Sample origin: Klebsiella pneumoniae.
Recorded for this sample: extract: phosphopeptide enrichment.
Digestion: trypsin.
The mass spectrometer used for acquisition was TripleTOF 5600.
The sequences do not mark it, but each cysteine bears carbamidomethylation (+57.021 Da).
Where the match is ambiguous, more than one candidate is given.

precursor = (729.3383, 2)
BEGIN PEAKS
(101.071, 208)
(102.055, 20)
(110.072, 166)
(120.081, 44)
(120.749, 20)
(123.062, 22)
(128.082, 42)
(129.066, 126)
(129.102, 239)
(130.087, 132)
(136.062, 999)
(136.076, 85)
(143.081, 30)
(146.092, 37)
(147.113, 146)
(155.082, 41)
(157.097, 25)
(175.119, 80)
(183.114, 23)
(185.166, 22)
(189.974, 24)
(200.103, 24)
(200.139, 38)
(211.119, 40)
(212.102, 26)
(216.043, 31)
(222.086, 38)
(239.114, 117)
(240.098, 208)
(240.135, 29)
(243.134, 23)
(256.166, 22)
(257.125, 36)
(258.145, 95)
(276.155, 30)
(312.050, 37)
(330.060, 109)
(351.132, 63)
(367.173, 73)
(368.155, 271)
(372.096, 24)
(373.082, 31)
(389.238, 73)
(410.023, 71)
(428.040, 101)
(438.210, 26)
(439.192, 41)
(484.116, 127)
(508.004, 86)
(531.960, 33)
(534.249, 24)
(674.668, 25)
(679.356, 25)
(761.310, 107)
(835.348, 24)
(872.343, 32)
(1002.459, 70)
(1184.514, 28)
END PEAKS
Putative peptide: QQQALQY(ph)ELEK
Match confidence: 0.99
Elemental formula: C60H97N16O24P
Calculated monoisotopic mass: 1456.6599 Da
Error: +1.5 ppm
Share of listed intensity explained: 44%
Bond coverage: 6 of 10
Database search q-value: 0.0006
Residues whose order the peaks leave open: Q3-A4, L5-Q6, Y7-E8
Peaks accounted for:
101.07	a1
102.06	Imm-E
129.10	y1-H2O
130.09	y1-NH3
136.08	Imm-Y
147.11	y1
216.04	Imm-Y(ph)
239.11	b2-H2O
240.10	b2-NH3
257.13	b2
258.15	y2-H2O
276.16	y2
367.17	b3-H2O
368.16	b3-NH3
389.24	y3
438.21	b4-H2O
439.19	b4-NH3
679.36	b6-H2O
761.31	y5
872.34	y6-NH3
1002.46	y7
1184.51	y9-NH3